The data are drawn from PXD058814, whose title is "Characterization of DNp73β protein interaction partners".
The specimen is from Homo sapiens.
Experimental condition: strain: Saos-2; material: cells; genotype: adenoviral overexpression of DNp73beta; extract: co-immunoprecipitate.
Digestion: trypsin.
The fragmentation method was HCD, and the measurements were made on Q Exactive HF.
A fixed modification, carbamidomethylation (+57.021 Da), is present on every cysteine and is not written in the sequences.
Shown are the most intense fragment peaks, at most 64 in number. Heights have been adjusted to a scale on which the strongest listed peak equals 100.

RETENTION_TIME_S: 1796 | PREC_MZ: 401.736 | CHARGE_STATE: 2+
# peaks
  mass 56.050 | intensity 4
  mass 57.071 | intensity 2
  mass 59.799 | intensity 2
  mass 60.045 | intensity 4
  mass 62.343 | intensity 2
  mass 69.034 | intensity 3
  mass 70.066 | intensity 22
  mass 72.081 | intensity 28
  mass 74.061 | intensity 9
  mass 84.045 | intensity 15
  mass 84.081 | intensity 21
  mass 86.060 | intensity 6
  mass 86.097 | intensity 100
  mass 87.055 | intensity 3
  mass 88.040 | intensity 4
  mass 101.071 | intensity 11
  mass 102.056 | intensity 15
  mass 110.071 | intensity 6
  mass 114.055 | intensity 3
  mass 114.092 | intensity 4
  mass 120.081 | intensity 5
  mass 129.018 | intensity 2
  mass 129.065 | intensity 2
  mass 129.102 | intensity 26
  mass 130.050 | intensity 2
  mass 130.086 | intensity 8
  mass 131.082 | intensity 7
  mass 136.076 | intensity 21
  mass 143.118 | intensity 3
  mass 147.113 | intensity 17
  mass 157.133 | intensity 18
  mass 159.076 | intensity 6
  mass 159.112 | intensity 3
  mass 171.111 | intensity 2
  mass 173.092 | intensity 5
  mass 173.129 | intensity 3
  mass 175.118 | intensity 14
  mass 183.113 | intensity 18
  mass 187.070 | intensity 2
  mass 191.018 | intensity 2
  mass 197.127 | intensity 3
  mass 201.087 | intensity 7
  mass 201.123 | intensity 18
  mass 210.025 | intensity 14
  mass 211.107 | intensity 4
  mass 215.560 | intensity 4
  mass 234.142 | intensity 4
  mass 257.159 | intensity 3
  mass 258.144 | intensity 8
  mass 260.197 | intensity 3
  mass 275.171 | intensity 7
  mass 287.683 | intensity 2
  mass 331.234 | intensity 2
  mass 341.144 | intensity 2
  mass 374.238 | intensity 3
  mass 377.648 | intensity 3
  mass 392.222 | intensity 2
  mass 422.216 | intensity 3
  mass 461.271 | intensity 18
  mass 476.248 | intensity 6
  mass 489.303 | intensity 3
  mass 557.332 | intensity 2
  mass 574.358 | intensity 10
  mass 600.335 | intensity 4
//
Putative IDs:
* EVLSVQK (confidence 98%)
Elemental formula: C35H63N9O12 | Intensity explained: 56% | Cleavages seen: 5 of 6 | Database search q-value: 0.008 | Protein match: Ankycorbin (RAI14, Q9P0K7) | Organism: Homo sapiens | Order not fixed by the main ion series: E1-V2
Peak annotations:
  60.045 imm(S)
  72.081 imm(V)
  84.045 imm(E-H2O)
  84.081 imm(K-NH3)
  86.097 imm(L/I)
  101.071 imm(Q)
  102.056 a1+
  129.102 y1-H2O+
  130.086 y1-NH3+
  147.113 y1+
  201.123 a2+
  211.107 b2-H2O+
  257.159 y2-H2O+
  258.144 y2-NH3+
  275.171 y2+
  287.683 y5++
  374.238 y3+
  461.271 y4+
  557.332 y5-NH3+
  574.358 y5+